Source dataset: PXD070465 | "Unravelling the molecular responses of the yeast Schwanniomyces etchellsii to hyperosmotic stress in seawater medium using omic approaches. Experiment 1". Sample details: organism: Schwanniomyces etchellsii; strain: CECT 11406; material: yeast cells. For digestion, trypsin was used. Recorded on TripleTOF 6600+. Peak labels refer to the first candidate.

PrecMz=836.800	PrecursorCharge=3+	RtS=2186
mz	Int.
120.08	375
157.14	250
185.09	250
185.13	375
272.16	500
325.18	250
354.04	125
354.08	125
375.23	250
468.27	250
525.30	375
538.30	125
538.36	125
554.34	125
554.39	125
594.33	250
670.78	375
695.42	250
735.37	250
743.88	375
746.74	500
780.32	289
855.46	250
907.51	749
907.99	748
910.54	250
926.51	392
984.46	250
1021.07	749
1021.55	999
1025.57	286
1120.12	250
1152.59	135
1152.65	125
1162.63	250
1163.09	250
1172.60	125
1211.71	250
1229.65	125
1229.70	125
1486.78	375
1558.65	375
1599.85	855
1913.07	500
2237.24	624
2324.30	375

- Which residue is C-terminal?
  Arginine, i.e. R.

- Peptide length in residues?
  It contains 23 residues.

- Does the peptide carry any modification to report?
  Negative.

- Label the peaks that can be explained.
  855.46 y7+
926.51 y8+
1025.57 y9+
1229.65 y11+
1486.78 y13+
743.88 y13++
1599.85 y14+
907.51 y16++
1913.07 y17+
1021.07 y18++
2237.24 y20+
2324.30 y21+
1162.63 y21++
185.13 b2+
272.16 b3+
468.27 b5+
695.42 b7+
735.37 y13-NH3++
157.14 a2+
185.09 SP internal
525.30 PVQVT internal
120.08 F immonium

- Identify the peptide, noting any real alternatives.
  ALSPVQVTLLEQGFVATHEISLR, 99%

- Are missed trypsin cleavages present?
  No.

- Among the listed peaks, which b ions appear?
  b2, b3, b5 and b7.

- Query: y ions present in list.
  y7, y8, y9, y11, y13, y14, y16, y17, y18, y20 and y21.